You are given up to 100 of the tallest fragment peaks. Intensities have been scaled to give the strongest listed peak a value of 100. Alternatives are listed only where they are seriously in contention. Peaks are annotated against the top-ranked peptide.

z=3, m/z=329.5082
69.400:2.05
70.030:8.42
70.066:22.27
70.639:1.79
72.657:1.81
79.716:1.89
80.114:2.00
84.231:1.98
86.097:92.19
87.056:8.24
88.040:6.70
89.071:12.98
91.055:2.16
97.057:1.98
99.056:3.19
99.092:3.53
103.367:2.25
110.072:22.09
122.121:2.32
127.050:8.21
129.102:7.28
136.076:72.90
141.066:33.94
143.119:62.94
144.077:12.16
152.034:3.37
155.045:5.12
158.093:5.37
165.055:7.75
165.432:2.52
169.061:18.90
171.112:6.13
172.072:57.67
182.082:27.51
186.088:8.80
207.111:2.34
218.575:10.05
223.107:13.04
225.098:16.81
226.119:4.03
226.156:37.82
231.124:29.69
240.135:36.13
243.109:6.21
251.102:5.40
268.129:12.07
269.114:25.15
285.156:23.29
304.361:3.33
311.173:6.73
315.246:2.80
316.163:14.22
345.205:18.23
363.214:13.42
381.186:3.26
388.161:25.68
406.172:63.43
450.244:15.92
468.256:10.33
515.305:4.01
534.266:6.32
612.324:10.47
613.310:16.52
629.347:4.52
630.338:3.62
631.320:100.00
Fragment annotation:
- y1 +Y, 182.082
- y2 +S, 269.114
- y3 +H, 406.172
- y4 +K, 534.266
- y5 +P, 631.320
- y5++, 316.163
- b2 +AN, 186.088
- b3 +G, 243.109
- y2-H2O, 251.102
- y3-H2O, 388.161
- y5-H2O, 613.310
- b2-NH3, 169.061
- b3-H2O, 225.098
- a2, 158.093
- int. GL-CO, 143.119
- int. NG-CO, 144.077
- int. GL, 171.112
- int. NG, 172.072
- int. PK, 226.156
- int. NGL, 285.156
- int. PKH, 363.214
- int. PKHS, 450.244
- P immonium, 70.066
- L/I immonium, 86.097
- N immonium, 87.056
- H immonium, 110.072
- Y immonium, 136.076
Call: ANGLPKHSY (prob. 0.99)
Formula: C44H67N13O13; Calculated monoisotopic mass: 985.4981 Da; Precursor mass error: +4.7 ppm; Protein match: Sarcoplasmic/endoplasmic reticulum calcium ATPase regulator ARLN (ARLN, Q8WVX3); Residues the ladder does not order: A1-N2

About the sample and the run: The sample material stems from Homo sapiens. The study maps the MHC class I immunopeptidome of human melanoma to identify tumor antigens for immunotherapy. HLA class I-bound peptides were immunopurified and sequenced by LC-MS/MS, and the peptides were identified against sample-specific databases built from RNA-sequencing. The deposited runs come from several melanoma samples (cell lines or tumor tissues), each injected once or twice, with no treatment groups. Recorded for this sample: extract: MHC class I immunoprecipitated peptides. No protease digestion was performed before the peptides were measured. What were the spectra measured on? orbitrap.